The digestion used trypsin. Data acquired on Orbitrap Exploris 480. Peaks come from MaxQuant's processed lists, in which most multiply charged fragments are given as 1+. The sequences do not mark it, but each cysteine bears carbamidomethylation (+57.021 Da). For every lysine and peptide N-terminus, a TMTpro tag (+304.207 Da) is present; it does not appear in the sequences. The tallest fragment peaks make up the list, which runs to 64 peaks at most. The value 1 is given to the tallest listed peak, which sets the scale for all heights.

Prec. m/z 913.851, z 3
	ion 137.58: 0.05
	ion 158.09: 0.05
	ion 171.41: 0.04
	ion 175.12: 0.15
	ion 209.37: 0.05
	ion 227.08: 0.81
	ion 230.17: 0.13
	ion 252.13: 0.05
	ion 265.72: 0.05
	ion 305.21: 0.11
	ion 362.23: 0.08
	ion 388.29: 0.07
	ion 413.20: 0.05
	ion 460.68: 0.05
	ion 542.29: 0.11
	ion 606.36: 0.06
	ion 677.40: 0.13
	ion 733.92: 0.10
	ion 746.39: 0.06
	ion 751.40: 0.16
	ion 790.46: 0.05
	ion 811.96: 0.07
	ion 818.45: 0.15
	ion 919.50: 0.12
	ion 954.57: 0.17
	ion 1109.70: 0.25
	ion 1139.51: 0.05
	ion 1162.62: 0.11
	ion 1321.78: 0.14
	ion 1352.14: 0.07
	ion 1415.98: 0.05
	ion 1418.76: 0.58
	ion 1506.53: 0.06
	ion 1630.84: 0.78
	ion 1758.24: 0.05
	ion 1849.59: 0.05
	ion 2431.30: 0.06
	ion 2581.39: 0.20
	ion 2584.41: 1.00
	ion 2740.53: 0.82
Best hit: GLMAKPDGSIIETPITANFR
Conf.: 0.90
Matched intensity: 36%
Cleavages seen: 8 of 19
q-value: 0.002
Precursor neutral mass: 2738.531 Da
Assignments: 175.12 = y1 | 818.45 = y7 | 919.50 = y8 | 1418.76 = y13 | 1630.84 = y15 | 362.23 = b1 | 606.36 = b3 | 677.40 = b4 | 1109.70 = b5 | 1321.78 = b7 | 158.09 = y1-NH3 | 305.21 = cleaved tag